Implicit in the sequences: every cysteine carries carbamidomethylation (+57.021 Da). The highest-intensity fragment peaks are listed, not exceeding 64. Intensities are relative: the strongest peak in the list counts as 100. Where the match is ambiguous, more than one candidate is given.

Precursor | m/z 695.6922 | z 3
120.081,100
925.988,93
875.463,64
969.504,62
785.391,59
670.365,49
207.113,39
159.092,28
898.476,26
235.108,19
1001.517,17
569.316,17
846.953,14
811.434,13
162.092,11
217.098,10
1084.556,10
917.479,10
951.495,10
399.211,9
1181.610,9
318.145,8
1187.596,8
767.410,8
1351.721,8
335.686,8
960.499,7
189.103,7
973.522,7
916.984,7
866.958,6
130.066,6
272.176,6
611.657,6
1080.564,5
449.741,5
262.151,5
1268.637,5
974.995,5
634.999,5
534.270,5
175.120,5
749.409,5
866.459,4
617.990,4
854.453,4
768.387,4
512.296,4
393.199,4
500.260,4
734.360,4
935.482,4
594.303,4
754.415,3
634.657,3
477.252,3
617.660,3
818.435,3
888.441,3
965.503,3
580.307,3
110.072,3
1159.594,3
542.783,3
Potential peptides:
1) FSTGANRPGIWIDTGIHSR, 50%
2) FSTGANRPGIWIDTGLHSR, 50%
Explained peaks under the best match: 110.072 [immonium H], 120.081 [immonium F], 159.092 [immonium W], 175.120 [y1], 207.113 [a2], 217.098 [b2-H2O], 235.108 [b2], 262.151 [y2], 318.145 [b3-H2O], 335.686 [y6²⁺], 393.199 [y7²⁺], 399.211 [y3], 449.741 [y8²⁺], 512.296 [y4], 534.270 [y9-NH3²⁺], 542.783 [y9²⁺], 569.316 [y5], 594.303 [b11²⁺], 617.660 [y17³⁺], 617.990 [y17³⁺ M+1], 670.365 [y6], 734.360 [b7], 754.415 [y13²⁺], 785.391 [y7], 811.434 [y14²⁺], 846.953 [y15²⁺], 866.459 [y16-H2O²⁺], 866.958 [y16-NH3²⁺], 875.463 [y16²⁺], 888.441 [b9], 898.476 [y8], 916.984 [y17-H2O²⁺], 917.479 [y17-NH3²⁺], 925.988 [y17²⁺], 960.499 [y18-H2O²⁺], 969.504 [y18²⁺], 973.522 [a10], 1001.517 [b10], 1084.556 [y9], 1187.596 [b11], 1351.721 [y12]

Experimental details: The sample comes from Danio rerio. Digested with trypsin. Instrument: Q Exactive HF (fragmentation by HCD).